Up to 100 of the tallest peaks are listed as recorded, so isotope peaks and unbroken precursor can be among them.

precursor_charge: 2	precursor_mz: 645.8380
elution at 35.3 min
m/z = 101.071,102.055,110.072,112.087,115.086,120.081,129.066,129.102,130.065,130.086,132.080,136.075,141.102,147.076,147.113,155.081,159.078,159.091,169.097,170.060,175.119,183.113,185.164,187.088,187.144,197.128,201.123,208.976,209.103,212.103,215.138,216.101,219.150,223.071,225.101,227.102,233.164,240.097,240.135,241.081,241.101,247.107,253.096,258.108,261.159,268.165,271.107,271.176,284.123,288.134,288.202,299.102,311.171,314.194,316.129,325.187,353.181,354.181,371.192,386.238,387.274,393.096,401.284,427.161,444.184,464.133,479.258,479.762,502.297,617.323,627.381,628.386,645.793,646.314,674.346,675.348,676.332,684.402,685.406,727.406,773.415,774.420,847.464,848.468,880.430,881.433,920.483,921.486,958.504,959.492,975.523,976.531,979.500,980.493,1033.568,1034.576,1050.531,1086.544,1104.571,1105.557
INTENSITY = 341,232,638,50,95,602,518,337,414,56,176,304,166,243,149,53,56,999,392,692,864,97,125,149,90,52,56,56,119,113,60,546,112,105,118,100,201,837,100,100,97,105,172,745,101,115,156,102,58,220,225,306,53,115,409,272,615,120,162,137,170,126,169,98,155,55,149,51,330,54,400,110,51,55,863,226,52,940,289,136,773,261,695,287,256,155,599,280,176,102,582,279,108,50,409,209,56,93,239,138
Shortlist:
- EQLFVGDDVIR, probability 0.99
Mods: none
Elemental formula: C57H91N15O19
Monoisotopic mass: 1289.6616 Da
Error: -0.1 ppm
Intensity explained: 37%
Backbone bonds with an ion: 9 of 10
What each peak is: 101.071 [imm. Q]; 102.055 [a1]; 112.087 [imm. R-NH3]; 120.081 [imm. F]; 175.119 [y1]; 240.097 [b2-H2O]; 241.081 [b2-NH3]; 241.101 [b2-H2O 13C]; 258.108 [b2]; 271.176 [y2-NH3]; 288.202 [y2]; 353.181 [b3-H2O]; 371.192 [b3]; 387.274 [y3]; 502.297 [y4]; 617.323 [b5]; 674.346 [b6]; 675.348 [b6 13C]; 773.415 [y7]; 774.420 [y7 13C]; 920.483 [y8]; 921.486 [y8 13C]; 1033.568 [y9]; 1034.576 [y9 13C]

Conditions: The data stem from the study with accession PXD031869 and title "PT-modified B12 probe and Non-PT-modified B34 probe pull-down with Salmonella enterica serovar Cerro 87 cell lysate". The sample was prepared from Salmonella enterica subsp. enterica serovar Cerro. Pull-down of proteins from Salmonella enterica serovar Cerro 87 lysate using biotinylated DNA probes with or without phosphorothioate (PT) modification. The design compares proteins bound to the PT-modified probe (B12) with those bound to the non-PT probe (B34), which has the same sequence. The sample: strain: Cerro 87; material: cell lysate pull-down; medium: LB; treatment: PT-modified DNA probe B12 pull-down. The proteins were cleaved with trypsin. Acquisition instrument: Q Exactive.